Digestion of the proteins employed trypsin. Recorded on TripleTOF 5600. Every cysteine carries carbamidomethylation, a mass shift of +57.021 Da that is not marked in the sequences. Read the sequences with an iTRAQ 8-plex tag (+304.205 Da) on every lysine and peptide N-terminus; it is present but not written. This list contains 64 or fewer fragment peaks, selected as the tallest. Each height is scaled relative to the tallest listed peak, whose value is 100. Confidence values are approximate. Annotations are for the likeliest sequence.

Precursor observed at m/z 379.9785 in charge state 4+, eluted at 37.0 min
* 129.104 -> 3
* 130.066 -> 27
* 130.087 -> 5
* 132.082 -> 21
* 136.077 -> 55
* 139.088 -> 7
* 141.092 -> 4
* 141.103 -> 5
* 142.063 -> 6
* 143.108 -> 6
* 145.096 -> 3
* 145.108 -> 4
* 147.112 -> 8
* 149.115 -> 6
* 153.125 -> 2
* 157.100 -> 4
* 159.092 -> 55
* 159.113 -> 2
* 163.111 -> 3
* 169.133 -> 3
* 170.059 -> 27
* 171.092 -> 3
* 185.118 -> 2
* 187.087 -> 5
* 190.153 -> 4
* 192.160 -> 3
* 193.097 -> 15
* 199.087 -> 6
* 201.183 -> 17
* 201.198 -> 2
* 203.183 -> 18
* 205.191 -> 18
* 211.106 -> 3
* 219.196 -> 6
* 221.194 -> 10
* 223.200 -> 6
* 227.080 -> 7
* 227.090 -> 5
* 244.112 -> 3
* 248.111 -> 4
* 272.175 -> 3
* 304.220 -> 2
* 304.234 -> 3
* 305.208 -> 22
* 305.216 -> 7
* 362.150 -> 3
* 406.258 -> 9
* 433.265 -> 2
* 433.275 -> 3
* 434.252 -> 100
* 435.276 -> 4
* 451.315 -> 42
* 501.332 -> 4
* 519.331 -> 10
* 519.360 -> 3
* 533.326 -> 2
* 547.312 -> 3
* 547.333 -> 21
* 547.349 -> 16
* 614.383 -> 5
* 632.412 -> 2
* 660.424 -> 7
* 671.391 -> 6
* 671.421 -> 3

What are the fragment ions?
y1 451.32; y2 614.38; y3 671.39; b1 434.25; b2 547.33; b3 660.42; a1 406.26; a2 519.33; a3 632.41; imm. Y 136.08; imm. W 159.09; cleaved tag 305.21

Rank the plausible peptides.
ELLWGYK
Est. probability: 0.99
Other possibilities: nothing close

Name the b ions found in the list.
b1, b2 and b3.

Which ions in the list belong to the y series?
y1, y2 and y3.

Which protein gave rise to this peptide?
Scavenger receptor class B member 2 (SCARB2, A0ABI7YPN9), residues 175 to 181 (other genes whose proteins hold it: 1).